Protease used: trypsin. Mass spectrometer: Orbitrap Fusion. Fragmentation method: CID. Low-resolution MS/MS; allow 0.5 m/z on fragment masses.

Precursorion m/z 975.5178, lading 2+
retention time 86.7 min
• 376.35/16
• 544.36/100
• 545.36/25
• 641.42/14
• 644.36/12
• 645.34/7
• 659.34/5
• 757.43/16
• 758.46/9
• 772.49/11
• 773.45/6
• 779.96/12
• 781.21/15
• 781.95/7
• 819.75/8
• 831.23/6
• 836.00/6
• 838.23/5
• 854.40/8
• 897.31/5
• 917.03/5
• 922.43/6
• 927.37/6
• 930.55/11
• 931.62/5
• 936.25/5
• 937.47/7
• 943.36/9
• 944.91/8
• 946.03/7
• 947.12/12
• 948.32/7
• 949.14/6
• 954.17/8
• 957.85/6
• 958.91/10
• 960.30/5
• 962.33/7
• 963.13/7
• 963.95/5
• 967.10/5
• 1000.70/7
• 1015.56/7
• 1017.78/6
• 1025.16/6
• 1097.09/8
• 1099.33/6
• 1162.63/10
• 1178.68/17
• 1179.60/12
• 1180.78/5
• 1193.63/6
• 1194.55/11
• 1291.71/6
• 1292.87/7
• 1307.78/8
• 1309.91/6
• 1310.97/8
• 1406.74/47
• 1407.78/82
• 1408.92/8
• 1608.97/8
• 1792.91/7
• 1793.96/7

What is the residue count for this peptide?
12 amino acid residues.

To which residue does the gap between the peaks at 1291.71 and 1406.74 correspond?
The gap is 115.03, which matches aspartate (D), residue mass 115.03.

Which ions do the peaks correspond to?
m/z 376.35: y1 +K[TMT6plex]
m/z 544.36: y3 +PA
m/z 659.34: y4 +D
m/z 1193.63: y8
m/z 644.36: b3 +[TMT6plex]-LMK[Acetyl]
m/z 757.43: b4 +I
m/z 1162.63: b7 +C[Carbamidomethyl]MN
m/z 1291.71: b8 +E
m/z 1406.74: b9 +D
m/z 641.42: y4-H2O
m/z 1015.56: y7-H2O
m/z 545.36: y3 M+1
m/z 645.34: b3 M+1
m/z 758.46: b4 M+1

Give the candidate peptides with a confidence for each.
[TMT6plex]-LMK[Acetyl]IC[Carbamidomethyl]MNEDPAK[TMT6plex]
Confidence: very strong

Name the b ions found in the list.
b3, b4, b7, b8 and b9.

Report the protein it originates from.
Scaffold protein ILK (ILK, Q13418), residues 424 to 435.

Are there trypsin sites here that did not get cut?
Missed sites: 0.

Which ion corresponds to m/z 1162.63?
The ion at m/z 1162.63 is b7, corresponding to the first 7 residues (LMKICMN), charge 1+.